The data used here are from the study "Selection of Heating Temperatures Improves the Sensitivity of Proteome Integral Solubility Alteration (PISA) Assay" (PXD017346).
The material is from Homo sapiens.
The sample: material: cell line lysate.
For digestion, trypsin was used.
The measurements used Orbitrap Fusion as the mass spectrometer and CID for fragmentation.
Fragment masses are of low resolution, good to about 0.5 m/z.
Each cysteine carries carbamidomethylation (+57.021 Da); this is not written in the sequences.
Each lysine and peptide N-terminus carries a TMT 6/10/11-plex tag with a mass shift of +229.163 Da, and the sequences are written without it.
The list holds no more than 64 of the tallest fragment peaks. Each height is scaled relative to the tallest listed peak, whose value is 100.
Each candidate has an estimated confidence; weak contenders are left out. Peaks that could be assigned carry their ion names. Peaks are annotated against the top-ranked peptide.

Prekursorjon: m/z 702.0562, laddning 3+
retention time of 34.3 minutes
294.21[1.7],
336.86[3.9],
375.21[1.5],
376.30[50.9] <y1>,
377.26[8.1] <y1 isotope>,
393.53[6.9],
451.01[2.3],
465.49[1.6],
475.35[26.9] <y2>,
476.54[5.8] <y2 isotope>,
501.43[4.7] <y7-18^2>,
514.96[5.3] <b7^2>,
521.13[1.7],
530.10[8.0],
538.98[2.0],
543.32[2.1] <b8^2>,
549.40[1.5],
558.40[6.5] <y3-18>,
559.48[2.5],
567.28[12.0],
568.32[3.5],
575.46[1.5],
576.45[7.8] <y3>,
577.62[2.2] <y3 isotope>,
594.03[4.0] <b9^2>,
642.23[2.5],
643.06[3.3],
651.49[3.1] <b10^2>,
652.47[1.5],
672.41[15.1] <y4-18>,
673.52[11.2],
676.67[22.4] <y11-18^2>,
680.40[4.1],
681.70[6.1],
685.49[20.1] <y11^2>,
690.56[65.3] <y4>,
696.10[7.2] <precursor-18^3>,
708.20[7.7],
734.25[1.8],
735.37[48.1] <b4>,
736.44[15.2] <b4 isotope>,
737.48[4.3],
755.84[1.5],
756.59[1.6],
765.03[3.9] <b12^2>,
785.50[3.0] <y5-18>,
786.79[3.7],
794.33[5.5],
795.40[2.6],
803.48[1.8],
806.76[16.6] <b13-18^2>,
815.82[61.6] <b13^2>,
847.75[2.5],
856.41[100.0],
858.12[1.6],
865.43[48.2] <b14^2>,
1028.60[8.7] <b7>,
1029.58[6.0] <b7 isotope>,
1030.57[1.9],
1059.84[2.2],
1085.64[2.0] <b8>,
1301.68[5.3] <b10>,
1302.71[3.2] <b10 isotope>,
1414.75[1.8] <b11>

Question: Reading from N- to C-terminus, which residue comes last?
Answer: K = lysine.

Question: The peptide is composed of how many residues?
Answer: 15 residues long.

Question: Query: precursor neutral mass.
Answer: M = (m/z − 1.00728) × 3 = 2103.147 Da.

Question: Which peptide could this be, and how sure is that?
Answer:
* LCTMPPVGTDLNTVK [99%]

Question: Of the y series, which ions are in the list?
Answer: y1, y2, y3, y4 and y11.

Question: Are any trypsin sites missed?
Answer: It has none.

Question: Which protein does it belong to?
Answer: Microtubule-actin cross-linking factor 1, isoforms 6/7 (MACF1, O94854), residues 2263 to 2277.